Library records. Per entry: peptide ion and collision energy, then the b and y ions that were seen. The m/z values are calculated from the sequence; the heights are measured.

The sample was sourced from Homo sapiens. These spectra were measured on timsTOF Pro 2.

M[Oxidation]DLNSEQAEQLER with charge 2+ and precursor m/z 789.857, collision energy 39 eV
1431.671: 28 = y12
1404.595: 17 = b12
1316.644: 23 = y11
1203.560: 35 = y10
1162.468: 5 = b10
1089.517: 26 = y9
1034.410: 17 = b9
1002.485: 60 = y8
905.367: 31 = b8
873.442: 84 = y7
834.330: 32 = b7
745.384: 53 = y6
706.271: 49 = b6
674.347: 61 = y5
577.229: 28 = b5
545.304: 55 = y4
490.197: 47 = b4
417.246: 63 = y3
376.154: 100 = b3
304.162: 34 = y2
263.070: 37 = b2

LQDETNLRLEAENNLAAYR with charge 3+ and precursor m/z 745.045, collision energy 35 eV
1283.659: 72 = b11
1263.633: 17 = y11
1212.622: 51 = b10
1150.549: 19 = y10
1060.522: 57 = y18^2
1021.506: 29 = y9
996.493: 87 = y17^2
950.469: 23 = y8
938.979: 48 = y16^2
912.958: 100 = b16^2
877.439: 39 = b15^2
874.458: 39 = y15^2
823.934: 36 = y14^2
821.426: 57 = y7
820.897: 48 = b14^2
814.394: 51 = b7
766.913: 37 = y13^2
763.876: 58 = b13^2
710.371: 27 = y12^2
707.383: 45 = y6
706.854: 41 = b12^2
701.310: 43 = b6
642.333: 32 = b11^2
606.815: 68 = b10^2
593.341: 29 = y5
587.267: 42 = b5
575.778: 35 = y10^2
511.257: 35 = y9^2
486.219: 24 = b4
485.751: 53 = b8^2
480.257: 45 = y4
409.219: 26 = y3
357.177: 24 = b3
242.150: 36 = b2

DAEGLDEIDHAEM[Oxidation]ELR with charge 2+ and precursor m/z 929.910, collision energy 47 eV
1373.600: 32 = y11
1129.531: 40 = y9
1095.459: 51 = b10
1016.447: 70 = y8
958.400: 60 = b9
901.420: 100 = y7
843.373: 51 = b8
764.361: 55 = y6
730.289: 59 = b7
693.324: 61 = y5
601.246: 80 = b6
564.281: 53 = y4
486.219: 65 = b5
373.135: 78 = b4

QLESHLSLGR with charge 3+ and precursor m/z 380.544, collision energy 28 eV
769.432: 36 = y7
682.399: 25 = y6
545.341: 70 = y5
506.283: 41 = y9^2
432.257: 100 = y4
385.219: 48 = y7^2
345.224: 45 = y3
341.703: 42 = y6^2

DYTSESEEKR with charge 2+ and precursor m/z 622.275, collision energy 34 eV
965.453: 34 = y8
864.406: 34 = y7
777.374: 29 = y6
648.331: 35 = y5
596.220: 37 = b5
467.177: 54 = b4
432.257: 33 = y3
380.145: 100 = b3

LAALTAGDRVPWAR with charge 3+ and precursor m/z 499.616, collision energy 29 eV
692.378: 100 = y13^2
656.860: 58 = y12^2
628.357: 16 = y5
621.341: 43 = y11^2
564.799: 83 = y10^2
529.288: 22 = y4
514.275: 43 = y9^2
478.757: 28 = y8^2
392.732: 51 = y6^2
256.166: 23 = b3

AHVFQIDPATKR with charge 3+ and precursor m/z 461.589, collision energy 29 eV
1075.589: 20 = y9
811.410: 42 = b7
800.462: 65 = y7
696.383: 23 = b6
687.378: 38 = y6
583.299: 80 = b5
572.352: 100 = y5
538.298: 73 = y9^2
475.299: 64 = y4
455.240: 65 = b4
404.262: 70 = y3
308.172: 89 = b3
209.103: 96 = b2

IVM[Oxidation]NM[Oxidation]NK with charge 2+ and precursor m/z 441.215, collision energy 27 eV
768.338: 26 = y6
669.269: 100 = y5
522.234: 26 = y4
474.238: 31 = b4
408.191: 5 = y3
360.195: 41 = b3
261.156: 29 = y2
213.160: 24 = b2

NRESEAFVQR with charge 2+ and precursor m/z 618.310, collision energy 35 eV
1061.501: 99 = b9
965.469: 70 = y8
933.442: 100 = b8
834.374: 89 = b7
749.394: 79 = y6
687.306: 79 = b6
620.352: 96 = y5
616.269: 99 = b5

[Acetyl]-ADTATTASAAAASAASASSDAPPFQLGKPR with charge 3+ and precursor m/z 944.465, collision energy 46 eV
1628.839: 13 = y16
1606.719: 35 = b19
1470.770: 13 = y14
1399.733: 27 = y13
1312.701: 12 = y12
1251.633: 52 = y27^2
1216.114: 36 = y26^2
1165.590: 42 = y25^2
1115.067: 36 = y24^2
1110.642: 27 = y10
1079.548: 39 = y23^2
1039.605: 29 = y9
1036.032: 48 = y22^2
1000.513: 37 = y21^2
929.476: 30 = y19^2
903.405: 54 = b10
893.958: 100 = y18^2
761.331: 32 = b8
674.299: 20 = b7
603.262: 30 = b6
570.372: 5 = y5
520.306: 68 = y9^2
502.214: 34 = b5
401.167: 73 = b4
330.130: 24 = b3